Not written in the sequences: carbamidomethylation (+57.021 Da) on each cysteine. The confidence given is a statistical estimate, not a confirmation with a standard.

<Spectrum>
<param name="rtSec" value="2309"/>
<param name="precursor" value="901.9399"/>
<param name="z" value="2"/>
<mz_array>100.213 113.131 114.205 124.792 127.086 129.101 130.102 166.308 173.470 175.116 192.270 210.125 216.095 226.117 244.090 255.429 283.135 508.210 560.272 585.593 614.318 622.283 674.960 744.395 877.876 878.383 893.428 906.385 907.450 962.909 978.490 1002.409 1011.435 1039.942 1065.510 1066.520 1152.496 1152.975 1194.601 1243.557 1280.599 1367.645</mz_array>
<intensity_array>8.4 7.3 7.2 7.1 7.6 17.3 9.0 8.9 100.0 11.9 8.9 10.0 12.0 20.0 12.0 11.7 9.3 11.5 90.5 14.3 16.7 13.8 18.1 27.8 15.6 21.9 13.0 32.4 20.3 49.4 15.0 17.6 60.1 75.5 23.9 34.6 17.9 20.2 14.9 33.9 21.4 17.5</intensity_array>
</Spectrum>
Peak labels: y1 175.116, y6 560.272, b12^2+ 622.283, y8 744.395, b9-H2O 878.383, prec-NH3^2+ 893.428, y9 907.450, y10 978.490, y11 1065.510, b12 1243.557, y13 1280.599, y14 1367.645
Top candidate: KSGYSSQSAYALPGGSSR (fairly high)
Modifications: none | Molecular formula: C76H119N23O28 | Theoretical neutral mass: 1801.8595 Da | Intensity explained: 32% | Bond coverage: 8 of 17 | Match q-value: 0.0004 | From protein: Keratin, type II cytoskeletal 8 (H4Q32_012268, A0ABQ8MPB2) | Protein's organism: Labeo rohita | Precursor neutral mass: 1801.865 Da

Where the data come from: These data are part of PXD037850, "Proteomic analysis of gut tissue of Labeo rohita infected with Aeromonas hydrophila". Taxon: Labeo rohita. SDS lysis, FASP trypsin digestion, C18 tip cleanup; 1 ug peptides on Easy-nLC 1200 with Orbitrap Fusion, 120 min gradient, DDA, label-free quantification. Protease: trypsin. How were the spectra acquired? On Orbitrap Fusion, using HCD.